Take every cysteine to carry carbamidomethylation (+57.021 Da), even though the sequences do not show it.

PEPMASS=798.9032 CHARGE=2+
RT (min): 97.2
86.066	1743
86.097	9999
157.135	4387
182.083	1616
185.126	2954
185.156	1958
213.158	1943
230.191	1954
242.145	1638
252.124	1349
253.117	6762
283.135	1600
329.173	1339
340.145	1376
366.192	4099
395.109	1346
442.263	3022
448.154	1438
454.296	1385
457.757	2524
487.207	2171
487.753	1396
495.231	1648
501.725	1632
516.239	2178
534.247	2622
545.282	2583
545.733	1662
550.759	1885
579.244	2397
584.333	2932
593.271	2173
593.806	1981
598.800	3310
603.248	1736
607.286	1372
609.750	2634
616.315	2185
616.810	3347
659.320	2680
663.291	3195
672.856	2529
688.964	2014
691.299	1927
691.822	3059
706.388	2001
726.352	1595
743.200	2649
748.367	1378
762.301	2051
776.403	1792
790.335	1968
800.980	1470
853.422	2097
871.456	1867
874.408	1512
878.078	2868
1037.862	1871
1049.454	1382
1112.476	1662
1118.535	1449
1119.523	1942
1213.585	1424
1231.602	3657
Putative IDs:
  VIQTPNAFCSILAY 99%
Calculated monoisotopic mass: 1595.8018 Da
Matched intensity: 24%
Backbone bonds with an ion: 7 of 13
Measured neutral mass: 1595.792 Da
Stretches of unproven order: V1-I2, Q3-T4, P5-F8, C9-S10
Matched peaks:
* 86.097 = imm L/I
* 182.083 = y1
* 213.158 = b2
* 253.117 = y2
* 442.263 = b4
* 706.388 = b7-H2O
* 726.352 = y6
* 871.456 = b8
* 1118.535 = b10
* 1213.585 = b11-H2O
* 1231.602 = b11

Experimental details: Species of origin: Haloferax mediterranei ATCC 33500. Conditions of this sample: strain: R-4 (ATCC 33500); material: membrane fraction (detergent micelles); genotype: wild type; treatment: anaerobic with 50 mM nitrate (denitrifying); time: 6 days anaerobic incubation; medium: 20% salt water with 0.5% yeast extract; extract: Triton X-100 solubilised membrane proteins; method: reversed-phase peptide LC, positive ESI QTOF, Auto MS/MS. Digest: trypsin. The fragmentation method was CID.